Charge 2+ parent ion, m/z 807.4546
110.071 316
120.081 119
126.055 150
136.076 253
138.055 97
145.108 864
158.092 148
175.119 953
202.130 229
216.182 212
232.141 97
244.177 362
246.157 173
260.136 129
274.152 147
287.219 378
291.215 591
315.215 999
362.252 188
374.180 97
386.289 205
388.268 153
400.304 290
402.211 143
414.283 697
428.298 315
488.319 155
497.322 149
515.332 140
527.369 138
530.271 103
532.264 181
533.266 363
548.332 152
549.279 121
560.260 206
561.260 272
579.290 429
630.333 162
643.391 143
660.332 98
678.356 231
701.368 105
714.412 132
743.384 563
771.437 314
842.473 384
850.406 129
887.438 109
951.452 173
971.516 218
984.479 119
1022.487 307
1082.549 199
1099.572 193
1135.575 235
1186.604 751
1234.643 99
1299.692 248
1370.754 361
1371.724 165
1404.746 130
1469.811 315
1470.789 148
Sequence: [iTRAQ4plex]-VALSQEAGPETVLR
Confidence: 99%
Elemental formula: C67[13C]3H120N19[15N]O23 | Bonds covered: 10 of 13 | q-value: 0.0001 | Taxon: Mus musculus | Observed mass: 1612.895 Da | Order not fixed by the main ion series: P9-E10, T11-L13
Explained peaks: 145.11 (cleaved tag) | 158.09 (y1-NH3) | 175.12 (y1) | 216.18 (a1) | 244.18 (b1) | 287.22 (a2) | 315.22 (b2) | 400.30 (a3) | 428.30 (b3) | 488.32 (y4) | 497.32 (b4-H2O) | 515.33 (b4) | 643.39 (b5) | 714.41 (y6) | 771.44 (y7) | 842.47 (y8) | 971.52 (y9) | 1082.55 (y10-NH3) | 1099.57 (y10) | 1186.60 (y11) | 1299.69 (y12)

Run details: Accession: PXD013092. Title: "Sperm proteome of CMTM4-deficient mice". The biological material was derived from Mus musculus. Sample details: material: sperm; itraq mix: Cmtm4 knockout and wild type. Digestion was done with trypsin. Run on Q Exactive.